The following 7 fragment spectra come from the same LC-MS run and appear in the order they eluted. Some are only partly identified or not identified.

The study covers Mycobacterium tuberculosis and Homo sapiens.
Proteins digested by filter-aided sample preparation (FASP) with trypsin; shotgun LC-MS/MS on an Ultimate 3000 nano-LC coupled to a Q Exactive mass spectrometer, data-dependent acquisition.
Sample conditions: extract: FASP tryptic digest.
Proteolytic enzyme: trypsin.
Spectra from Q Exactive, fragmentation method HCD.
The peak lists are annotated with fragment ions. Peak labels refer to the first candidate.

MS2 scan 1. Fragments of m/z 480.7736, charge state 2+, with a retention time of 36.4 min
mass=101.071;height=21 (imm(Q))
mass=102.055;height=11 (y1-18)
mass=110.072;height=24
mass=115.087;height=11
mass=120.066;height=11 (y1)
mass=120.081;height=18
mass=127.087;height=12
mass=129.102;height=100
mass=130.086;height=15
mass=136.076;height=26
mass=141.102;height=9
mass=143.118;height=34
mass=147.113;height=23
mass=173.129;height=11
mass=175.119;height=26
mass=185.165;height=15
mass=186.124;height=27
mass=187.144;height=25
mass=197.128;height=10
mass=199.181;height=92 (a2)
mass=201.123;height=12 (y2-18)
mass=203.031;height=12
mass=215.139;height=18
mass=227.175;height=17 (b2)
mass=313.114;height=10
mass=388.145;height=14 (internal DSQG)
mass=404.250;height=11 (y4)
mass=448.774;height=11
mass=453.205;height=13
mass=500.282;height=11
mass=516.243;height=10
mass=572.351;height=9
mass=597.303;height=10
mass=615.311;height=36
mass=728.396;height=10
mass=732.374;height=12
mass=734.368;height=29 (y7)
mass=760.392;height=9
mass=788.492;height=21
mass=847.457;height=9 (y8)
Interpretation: LLDSQGKVT (near certain)
Modifications: none
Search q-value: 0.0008
Organism: Homo sapiens
Cleavage: one end was not made by the enzyme
Order taken from the database: D3-Q5, G6-V8

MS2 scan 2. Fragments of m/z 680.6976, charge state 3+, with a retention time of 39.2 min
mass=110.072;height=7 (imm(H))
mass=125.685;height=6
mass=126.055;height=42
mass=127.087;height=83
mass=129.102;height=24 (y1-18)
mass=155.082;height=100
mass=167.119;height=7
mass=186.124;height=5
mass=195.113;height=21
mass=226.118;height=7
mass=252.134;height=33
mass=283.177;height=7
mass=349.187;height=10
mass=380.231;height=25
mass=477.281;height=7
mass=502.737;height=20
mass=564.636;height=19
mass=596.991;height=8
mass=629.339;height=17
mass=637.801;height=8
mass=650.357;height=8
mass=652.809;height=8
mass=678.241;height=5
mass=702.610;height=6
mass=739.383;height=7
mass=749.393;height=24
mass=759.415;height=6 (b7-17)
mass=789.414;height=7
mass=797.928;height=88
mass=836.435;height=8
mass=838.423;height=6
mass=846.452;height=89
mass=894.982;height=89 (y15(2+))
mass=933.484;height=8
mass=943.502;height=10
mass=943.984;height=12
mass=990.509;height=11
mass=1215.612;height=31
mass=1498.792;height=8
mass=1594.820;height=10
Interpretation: YSLIKGNFHAVYRDDLK as its M+1 isotope (toss-up)

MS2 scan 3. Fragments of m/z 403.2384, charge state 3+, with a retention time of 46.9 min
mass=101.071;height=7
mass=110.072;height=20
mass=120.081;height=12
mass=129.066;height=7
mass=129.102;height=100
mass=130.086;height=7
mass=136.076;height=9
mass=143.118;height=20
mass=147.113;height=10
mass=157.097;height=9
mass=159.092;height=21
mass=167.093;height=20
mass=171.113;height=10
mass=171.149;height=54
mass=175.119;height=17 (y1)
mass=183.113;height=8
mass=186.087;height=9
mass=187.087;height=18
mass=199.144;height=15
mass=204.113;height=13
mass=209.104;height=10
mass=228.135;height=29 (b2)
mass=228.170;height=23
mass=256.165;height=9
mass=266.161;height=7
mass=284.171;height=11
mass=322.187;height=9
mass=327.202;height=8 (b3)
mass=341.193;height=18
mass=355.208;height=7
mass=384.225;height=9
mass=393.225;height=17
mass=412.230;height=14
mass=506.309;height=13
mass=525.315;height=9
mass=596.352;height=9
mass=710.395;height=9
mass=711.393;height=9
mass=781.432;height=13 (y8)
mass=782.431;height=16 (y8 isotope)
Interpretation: LNVVNGGPAIPR as its M+1 isotope (toss-up)

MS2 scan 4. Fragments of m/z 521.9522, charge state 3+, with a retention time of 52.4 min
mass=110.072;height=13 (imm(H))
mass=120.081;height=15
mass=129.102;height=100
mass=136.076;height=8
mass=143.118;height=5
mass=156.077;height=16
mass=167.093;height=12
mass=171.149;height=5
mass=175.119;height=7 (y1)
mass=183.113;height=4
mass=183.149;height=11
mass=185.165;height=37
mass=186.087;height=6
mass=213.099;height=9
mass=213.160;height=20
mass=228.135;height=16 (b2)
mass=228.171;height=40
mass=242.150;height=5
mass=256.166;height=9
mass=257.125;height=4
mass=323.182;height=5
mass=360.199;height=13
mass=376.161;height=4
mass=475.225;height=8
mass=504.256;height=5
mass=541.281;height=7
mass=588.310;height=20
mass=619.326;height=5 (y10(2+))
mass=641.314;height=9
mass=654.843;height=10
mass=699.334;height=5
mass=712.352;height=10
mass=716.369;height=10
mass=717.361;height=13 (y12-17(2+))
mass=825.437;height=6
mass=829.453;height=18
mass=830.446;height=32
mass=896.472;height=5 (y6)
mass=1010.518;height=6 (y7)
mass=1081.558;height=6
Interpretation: INVGGLNH[+57.0215]EVLWR (long shot); INVGGLNHE[+57.0215]VLWR (long shot)
Positional isomers that this scan does not fully resolve.

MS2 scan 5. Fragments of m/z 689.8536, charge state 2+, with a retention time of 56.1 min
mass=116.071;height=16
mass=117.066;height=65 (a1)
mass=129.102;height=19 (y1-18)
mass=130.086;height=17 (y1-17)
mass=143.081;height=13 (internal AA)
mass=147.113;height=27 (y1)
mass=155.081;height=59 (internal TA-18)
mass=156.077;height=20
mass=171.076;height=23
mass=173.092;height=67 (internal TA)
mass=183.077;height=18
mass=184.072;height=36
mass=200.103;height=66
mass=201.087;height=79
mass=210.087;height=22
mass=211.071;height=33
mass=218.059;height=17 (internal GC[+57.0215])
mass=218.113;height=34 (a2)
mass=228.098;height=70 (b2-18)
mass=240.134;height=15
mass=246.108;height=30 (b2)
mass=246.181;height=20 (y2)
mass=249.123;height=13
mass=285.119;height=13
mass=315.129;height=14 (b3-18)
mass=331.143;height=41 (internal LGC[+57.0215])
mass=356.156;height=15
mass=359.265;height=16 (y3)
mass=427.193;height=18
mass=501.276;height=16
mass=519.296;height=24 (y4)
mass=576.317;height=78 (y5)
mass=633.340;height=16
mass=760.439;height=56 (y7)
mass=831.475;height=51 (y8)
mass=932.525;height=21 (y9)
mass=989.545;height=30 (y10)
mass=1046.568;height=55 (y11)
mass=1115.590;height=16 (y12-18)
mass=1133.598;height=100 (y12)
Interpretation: [+57.0215]-STSGGTAALGC[+57.0215]LVK (likely)

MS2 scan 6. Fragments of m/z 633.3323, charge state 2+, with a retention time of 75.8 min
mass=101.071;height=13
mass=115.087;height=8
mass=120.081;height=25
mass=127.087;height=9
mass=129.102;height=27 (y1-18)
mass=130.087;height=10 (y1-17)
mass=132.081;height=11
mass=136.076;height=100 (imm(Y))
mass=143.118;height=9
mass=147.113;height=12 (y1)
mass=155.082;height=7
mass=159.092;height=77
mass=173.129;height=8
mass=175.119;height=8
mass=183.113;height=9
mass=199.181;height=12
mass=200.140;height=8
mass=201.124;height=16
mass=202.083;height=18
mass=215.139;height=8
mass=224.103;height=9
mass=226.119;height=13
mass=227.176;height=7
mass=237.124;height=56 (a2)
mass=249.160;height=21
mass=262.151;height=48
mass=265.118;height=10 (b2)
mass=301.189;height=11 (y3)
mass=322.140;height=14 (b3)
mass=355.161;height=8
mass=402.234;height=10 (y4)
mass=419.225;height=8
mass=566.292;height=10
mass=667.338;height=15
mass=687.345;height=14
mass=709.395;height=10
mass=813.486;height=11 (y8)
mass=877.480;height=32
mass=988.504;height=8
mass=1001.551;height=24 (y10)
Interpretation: TYGMANLLTGPK (near certain)
Modifications: none
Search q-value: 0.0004
Organism: Homo sapiens
Cleavage: one end was not made by the enzyme
Order taken from the database: T1-Y2, A5-L8, G10-P11

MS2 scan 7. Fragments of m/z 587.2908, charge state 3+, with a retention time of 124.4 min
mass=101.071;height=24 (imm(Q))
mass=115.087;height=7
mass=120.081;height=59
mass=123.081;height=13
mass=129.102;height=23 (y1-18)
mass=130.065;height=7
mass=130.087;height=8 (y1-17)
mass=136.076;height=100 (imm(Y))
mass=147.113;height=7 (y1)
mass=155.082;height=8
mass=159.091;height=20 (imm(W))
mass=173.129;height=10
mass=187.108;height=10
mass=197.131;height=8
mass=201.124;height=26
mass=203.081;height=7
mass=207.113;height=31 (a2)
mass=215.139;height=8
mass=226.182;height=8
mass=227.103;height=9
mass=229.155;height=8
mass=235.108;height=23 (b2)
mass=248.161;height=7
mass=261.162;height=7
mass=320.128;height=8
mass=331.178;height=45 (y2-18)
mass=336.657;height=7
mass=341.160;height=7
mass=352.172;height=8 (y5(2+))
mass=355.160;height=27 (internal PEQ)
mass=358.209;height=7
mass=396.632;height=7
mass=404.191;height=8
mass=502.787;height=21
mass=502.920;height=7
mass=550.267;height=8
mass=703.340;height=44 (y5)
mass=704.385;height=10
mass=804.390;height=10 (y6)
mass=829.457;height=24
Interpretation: YAASSYLSLTPEQW[+15.9949]K (long shot); YAASSYLSLTP[+15.9949]EQWK (long shot)
Positional isomers that this scan does not fully resolve.